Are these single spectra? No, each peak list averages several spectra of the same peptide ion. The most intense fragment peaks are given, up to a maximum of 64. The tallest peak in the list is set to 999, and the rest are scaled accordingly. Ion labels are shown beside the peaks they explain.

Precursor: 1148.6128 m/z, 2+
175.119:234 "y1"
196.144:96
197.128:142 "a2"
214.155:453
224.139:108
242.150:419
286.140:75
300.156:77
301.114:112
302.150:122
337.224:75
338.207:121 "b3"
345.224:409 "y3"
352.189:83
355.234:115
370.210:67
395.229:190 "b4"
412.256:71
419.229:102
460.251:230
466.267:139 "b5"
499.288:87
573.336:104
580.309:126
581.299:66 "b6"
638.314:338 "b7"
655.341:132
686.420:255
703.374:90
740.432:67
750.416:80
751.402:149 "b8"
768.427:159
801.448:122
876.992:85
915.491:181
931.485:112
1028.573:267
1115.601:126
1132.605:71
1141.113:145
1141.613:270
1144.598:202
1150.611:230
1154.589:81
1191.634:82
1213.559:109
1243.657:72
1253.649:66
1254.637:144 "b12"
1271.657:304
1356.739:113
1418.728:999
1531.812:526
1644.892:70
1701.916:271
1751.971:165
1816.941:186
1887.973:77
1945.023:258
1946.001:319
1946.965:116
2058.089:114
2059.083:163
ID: Q[Gln->pyro-Glu]IIGADGLIFQDLNDLIEAVR (prob. 0.90)
Mods: cyclisation to pyroglutamate on Q1
Monoisotopic mass: 2295.2111 Da

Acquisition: Sample source (organism): Escherichia coli. MS2 fragmentation method: HCD.